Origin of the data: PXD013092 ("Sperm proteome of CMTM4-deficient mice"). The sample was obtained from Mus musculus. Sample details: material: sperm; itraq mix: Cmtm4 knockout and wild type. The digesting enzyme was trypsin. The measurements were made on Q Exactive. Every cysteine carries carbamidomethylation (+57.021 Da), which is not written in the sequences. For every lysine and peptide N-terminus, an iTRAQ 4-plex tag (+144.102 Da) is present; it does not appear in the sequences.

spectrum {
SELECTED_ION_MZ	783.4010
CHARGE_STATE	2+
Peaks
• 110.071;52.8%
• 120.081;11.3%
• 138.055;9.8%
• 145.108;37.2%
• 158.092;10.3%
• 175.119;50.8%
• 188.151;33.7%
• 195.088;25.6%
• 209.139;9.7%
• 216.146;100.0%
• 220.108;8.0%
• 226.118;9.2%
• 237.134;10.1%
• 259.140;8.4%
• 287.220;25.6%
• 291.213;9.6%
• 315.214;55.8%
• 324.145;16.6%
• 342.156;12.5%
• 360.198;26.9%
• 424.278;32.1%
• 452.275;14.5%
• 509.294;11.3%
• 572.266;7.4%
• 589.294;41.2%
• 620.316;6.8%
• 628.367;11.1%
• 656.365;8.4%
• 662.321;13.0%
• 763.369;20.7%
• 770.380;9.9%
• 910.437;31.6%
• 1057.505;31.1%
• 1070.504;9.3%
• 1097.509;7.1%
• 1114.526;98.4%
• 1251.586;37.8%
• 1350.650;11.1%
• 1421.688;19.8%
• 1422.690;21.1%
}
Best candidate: AVHGFFTSNNATR
Probability: 0.99
Mods: only the fixed ones
Intensity explained: 80%
Bonds covered: 8 of 12
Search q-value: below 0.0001
Protein: 26S proteasome non-ATPase regulatory subunit 3 (Psmd3, P14685)
Residues: 112-124
Organism: Mus musculus
Stretches of unproven order: S8-T12
Assignments: 110.07 (imm. H); 120.08 (imm. F); 145.11 (whole tag); 158.09 (y1-NH3); 175.12 (y1); 188.15 (a1); 195.09 (int HG); 209.14 (int VH-CO); 216.15 (b1); 237.13 (int VH); 259.14 (y2-NH3); 287.22 (a2); 315.21 (b2); 342.16 (int HGF); 424.28 (a3); 452.28 (b3); 509.29 (b4); 628.37 (a5); 656.37 (b5); 662.32 (y6); 763.37 (y7); 910.44 (y8); 1057.51 (y9); 1097.51 (y10-NH3); 1114.53 (y10); 1251.59 (y11); 1350.65 (y12)